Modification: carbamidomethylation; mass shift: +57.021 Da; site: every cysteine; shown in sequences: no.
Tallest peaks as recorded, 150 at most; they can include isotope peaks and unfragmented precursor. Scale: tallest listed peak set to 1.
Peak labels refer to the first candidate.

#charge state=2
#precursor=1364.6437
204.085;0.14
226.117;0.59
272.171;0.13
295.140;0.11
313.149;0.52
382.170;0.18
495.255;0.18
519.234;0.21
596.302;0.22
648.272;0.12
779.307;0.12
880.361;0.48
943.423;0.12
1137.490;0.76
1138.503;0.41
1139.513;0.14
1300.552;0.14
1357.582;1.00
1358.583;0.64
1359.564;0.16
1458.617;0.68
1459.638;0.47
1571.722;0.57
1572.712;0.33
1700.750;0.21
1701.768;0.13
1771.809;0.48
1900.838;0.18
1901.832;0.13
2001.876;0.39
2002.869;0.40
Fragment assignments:
  226.117 int(PQ)
  272.171 y2
  295.140 int(PQS-H2O)
  313.149 int(PQS)
  519.234 y4
  596.302 b6-H2O
  648.272 y5
  779.307 y6
  880.361 y7
  1137.490 y10
  1138.503 y10 isotope
  1139.513 y10 2nd isotope
  1300.552 y11
  1357.582 y12
  1358.583 y12 isotope
  1458.617 y13
  1571.722 y14
  1572.712 y14 isotope
  1700.750 y15
  1771.809 y16
  1900.838 y17
  1901.832 y17 isotope
  2001.876 y18
  2002.869 y18 isotope
Shortlist:
1. ITPQSSITEAELTGYGTVTMECSPR | almost certain, 99%
Modified residues: only the fixed ones
Precursor error: -0.1 ppm
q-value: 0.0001
Precursor neutral mass: 2727.273 Da

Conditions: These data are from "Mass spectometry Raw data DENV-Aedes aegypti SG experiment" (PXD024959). Species in the dataset: Aedes aegypti and Dengue virus. Enzyme: trypsin.